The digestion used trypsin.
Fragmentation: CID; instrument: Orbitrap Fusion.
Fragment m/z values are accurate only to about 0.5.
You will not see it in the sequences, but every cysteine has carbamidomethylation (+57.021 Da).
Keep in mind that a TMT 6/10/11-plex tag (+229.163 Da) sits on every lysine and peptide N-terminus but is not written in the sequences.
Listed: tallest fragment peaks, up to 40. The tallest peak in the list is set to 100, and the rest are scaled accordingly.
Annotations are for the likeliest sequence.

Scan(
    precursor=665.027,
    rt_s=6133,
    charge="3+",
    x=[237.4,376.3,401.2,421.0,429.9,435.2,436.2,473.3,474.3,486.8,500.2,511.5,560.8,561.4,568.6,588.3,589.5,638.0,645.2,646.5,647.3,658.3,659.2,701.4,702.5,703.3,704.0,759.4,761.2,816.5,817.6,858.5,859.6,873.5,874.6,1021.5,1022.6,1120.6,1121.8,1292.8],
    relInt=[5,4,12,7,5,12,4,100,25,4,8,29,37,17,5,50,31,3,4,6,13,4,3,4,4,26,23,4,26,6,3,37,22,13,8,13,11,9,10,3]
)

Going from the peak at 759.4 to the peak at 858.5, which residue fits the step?
The gap is 99.1, which matches valine (V), residue mass 99.1.

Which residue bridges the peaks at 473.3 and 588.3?
The separation is 115.0, consistent with aspartate (D) at residue mass 115.0.

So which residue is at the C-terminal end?
K, that is, lysine.

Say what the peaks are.
| m/z | ion |
|---|---|
| 376.3 | y_1 +K |
| 473.3 | y_2 +P |
| 237.4 | y_2++ |
| 588.3 | y_3 +D |
| 701.4 | y_4 +L |
| 816.5 | y_5 +D |
| 873.5 | y_6 +G |
| 486.8 | y_7++ +V |
| 568.6 | y_8++ +Y |
| 704.0 | y_11++ +ATV |
| 658.3 | b_4 |
| 759.4 | b_5 +T |
| 858.5 | b_6 +V |
| 429.9 | b_6++ |
| 1021.5 | b_7 +Y |
| 511.5 | b_7++ |
| 1120.6 | b_8 +V |
| 560.8 | b_8++ |
| 1292.8 | b_10 +GD |
| 647.3 | b_10++ |
| 703.3 | b_11++ +L |
| 638.0 | b_10-H2O++ |
| 761.2 | b_12++ or y_12++ |
| 474.3 | y_2 M+1 |
| 817.6 | y_5 M+1 |
| 859.6 | b_6 M+1 |
| 874.6 | y_6 M+1 |

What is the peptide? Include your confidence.
NQDATVYVGDLDPK (confidence 99%)